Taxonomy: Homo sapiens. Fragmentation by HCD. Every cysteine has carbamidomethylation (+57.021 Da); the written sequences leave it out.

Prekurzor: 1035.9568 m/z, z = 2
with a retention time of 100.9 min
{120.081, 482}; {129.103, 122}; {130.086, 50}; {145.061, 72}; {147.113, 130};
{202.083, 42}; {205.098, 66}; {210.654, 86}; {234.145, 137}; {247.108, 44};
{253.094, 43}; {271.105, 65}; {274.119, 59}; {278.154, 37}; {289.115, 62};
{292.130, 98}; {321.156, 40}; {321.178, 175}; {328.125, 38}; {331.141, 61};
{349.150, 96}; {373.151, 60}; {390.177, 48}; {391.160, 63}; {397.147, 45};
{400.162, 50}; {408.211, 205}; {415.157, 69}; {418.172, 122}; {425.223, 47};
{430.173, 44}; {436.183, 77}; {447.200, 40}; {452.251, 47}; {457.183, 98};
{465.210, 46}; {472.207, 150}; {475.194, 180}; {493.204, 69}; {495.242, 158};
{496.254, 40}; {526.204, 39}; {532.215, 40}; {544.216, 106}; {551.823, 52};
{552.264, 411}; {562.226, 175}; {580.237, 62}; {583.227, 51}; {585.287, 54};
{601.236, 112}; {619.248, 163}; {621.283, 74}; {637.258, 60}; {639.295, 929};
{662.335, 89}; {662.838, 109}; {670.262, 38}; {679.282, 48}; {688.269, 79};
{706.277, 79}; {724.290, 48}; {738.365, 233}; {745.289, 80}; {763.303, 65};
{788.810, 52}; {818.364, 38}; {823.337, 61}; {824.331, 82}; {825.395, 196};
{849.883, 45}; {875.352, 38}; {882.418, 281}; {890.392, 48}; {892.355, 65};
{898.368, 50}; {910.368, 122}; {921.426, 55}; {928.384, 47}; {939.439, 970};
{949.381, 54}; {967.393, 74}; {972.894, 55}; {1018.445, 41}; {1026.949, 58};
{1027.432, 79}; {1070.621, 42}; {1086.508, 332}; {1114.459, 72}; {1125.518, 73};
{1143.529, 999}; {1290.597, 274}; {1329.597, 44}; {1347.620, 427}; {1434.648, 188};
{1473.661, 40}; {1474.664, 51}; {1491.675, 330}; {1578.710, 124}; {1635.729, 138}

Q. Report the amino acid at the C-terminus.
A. Lysine (K)

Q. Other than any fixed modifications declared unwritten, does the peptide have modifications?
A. No, none.

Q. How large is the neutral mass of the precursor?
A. (m/z − 1.00728) × 2 = 2069.899 Da.

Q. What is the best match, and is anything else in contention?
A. SGFGSGSGSGFGFGGSVSGSSSSK
Certainty: confident, 99%

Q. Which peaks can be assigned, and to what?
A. y(1)+ +K (147.11), y(2)+ +S (234.15), y(3)+ +S (321.18), y(4)+ +S (408.21), y(5)+ +S (495.24), y(6)+ +G (552.26), y(7)+ +S (639.30), y(8)+ +V (738.37), y(9)+ +S (825.40), y(10)+ +G (882.42), y(11)+ +G (939.44), y(12)+ +F (1086.51), y(13)+ +G (1143.53), y(14)+ +F (1290.60), y(15)+ +G (1347.62), y(16)+ +S (1434.65), y(17)+ +G (1491.68), y(18)+ +S (1578.71), y(19)+ +G (1635.73), y(19)++ (818.36), y(21)++ +GS (890.39), b(2)+ +SG (145.06), b(3)+ +F (292.13), b(4)+ +G (349.15), b(5)+ +S (436.18), b(6)+ +G (493.20), b(7)+ +S (580.24), b(8)+ +G (637.26), b(9)+ +S (724.29), b(11)+ +GF (928.38), y(1)-H2O+ (129.10), y(1)-NH3+ (130.09), y(7)-H2O+ (621.28), y(11)-H2O+ (921.43), y(13)-H2O+ (1125.52), y(17)-H2O+ (1473.66), b(3)-H2O+ (274.12), b(4)-H2O+ (331.14), b(5)-H2O+ (418.17), b(6)-H2O+ (475.19), b(7)-H2O+ (562.23), b(8)-H2O+ (619.25), b(9)-H2O+ (706.28), b(10)-H2O+ (763.30), b(11)-H2O+ (910.37), b(12)-H2O+ (967.39), b(13)-H2O+ (1114.46), a(4)+ (321.16), a(6)+ (465.21), parent-H2O++ (1026.95), internal-GSG (202.08), internal-GF (205.10), internal-GSGS (289.12), Imm-F (120.08), y(17)-H2O+ isotope (1474.66)

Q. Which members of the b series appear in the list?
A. b2, b3, b4, b5, b6, b7, b8, b9 and b11.

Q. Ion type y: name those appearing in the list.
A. y1, y2, y3, y4, y5, y6, y7, y8, y9, y10, y11, y12, y13, y14, y15, y16, y17, y18, y19 and y21.

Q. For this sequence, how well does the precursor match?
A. The error is +3.1 ppm, given a calculated m/z of 1035.9536.